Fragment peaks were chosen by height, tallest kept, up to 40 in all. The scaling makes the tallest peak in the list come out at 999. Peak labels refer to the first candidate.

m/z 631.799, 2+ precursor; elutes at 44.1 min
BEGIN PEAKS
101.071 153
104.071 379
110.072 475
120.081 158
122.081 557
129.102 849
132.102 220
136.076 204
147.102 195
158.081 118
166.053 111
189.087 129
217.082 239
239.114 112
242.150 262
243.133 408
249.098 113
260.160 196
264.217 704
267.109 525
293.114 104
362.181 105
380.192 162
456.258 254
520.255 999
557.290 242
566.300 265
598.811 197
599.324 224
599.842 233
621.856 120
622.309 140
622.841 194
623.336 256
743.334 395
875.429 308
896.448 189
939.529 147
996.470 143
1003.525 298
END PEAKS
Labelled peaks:
y1 +M(+15.99)	166.053
y4 +PRT	520.255
b2 +HE	267.109
b3 +I	380.192
b6 +FTD	743.334
y4-CH4SO	456.258
b2-H2O	249.098
b3-H2O	362.181
a2	239.114
immonium H	110.072
immonium F	120.081
Rank 1: HEIFTDPRTM(+15.99), very high, 99%
PTMs: oxidation on M10
Formula: C54H83N15O18S
Calculated mass: 1261.5761 Da
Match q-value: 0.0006
Source protein: Phosphomannomutase 2 (PMM2, O15305)
Residues: 218-227
Organism: Homo sapiens
Order not fixed by the main ion series: H1-E2, F4-D6, P7-T9

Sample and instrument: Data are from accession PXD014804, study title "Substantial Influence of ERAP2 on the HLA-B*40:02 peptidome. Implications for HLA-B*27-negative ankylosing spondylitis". Taxonomy: Homo sapiens. Sample details: strain: HMy2.C1R transfected with HLA-B*40:02; material: B lymphoblastoid cells; extract: HLA class I-bound peptides (W6/32 immunoaffinity, acid elution). The peptides were analyzed without enzymatic digestion. Instrument used: Q Exactive. Fragmentation used: HCD.